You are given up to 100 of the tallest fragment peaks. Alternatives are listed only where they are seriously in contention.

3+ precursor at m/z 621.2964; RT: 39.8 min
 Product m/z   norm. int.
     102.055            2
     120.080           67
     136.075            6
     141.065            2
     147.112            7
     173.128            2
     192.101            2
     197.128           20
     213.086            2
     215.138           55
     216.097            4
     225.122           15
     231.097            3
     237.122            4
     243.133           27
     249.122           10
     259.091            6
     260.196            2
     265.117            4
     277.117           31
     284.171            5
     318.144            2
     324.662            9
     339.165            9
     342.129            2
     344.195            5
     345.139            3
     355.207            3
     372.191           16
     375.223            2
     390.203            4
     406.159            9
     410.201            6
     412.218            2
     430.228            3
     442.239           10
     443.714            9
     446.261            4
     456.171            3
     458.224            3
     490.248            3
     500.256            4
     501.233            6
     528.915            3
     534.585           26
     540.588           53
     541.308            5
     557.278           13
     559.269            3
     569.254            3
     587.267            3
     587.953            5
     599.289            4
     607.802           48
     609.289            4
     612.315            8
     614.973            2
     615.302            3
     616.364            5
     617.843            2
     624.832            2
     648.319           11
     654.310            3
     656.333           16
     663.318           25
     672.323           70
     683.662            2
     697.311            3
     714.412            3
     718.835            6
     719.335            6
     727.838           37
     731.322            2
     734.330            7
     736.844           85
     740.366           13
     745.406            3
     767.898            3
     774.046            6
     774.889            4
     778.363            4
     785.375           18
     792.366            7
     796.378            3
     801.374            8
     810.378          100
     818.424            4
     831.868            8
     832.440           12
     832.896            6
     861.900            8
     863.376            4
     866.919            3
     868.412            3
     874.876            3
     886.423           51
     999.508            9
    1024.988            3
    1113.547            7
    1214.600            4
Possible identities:
1. ELFEETNITEDVSAHK (confidence 0.99)
Calculated monoisotopic mass: 1860.8741 Da; Precursor mass error: -3.6 ppm; Matched intensity: 75%; Observed mass: 1860.867 Da; Stretches of unproven order: none
Fragment ions: 810.38 [y(14)++], 736.84 [y(13)++], 672.32 [y(12)++], 120.08 [imm(F)], 215.14 [a(2)+], 540.59 [y(14)+++], 886.42 [y(8)+], 607.80 [y(11)++], 727.84 [y(13)-H2O++], 277.12 [int. FE], 243.13 [b(2)+], 663.32 [y(12)-H2O++], 785.38 [y(7)+], 656.33 [y(6)+], 372.19 [b(3)-H2O+], 225.12 [b(2)-H2O+], 557.28 [y(10)++], 442.24 [y(4)+], 249.12 [int. FE-CO], 443.71 [y(8)++], 999.51 [y(9)+], 406.16 [int. FEE], 801.37 [y(14)-H2O++], 147.11 [y(1)+], 1113.55 [y(10)+], 501.23 [b(4)-H2O+], 259.09 [int. EE], 541.31 [y(5)+], 284.17 [y(2)+], 1214.60 [y(11)+], 390.20 [b(3)+], 216.10 [int. TN], 500.26 [y(9)++], 863.38 [b(7)+], 599.29 [y(11)-NH3++], 868.41 [y(8)-H2O+], 345.14 [int. ETN], 231.10 [int. ET], 430.23 [int. TNIT], 866.92 [y(15)++], 458.22 [int. ETNI], 355.21 [y(3)+], 102.06 [a(1)+], 213.09 [int. ET-H2O], 731.32 [b(6)-H2O+]

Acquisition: Sample conditions: run type: standard. Fragmentation | HCD. The sample consists of synthetic peptides.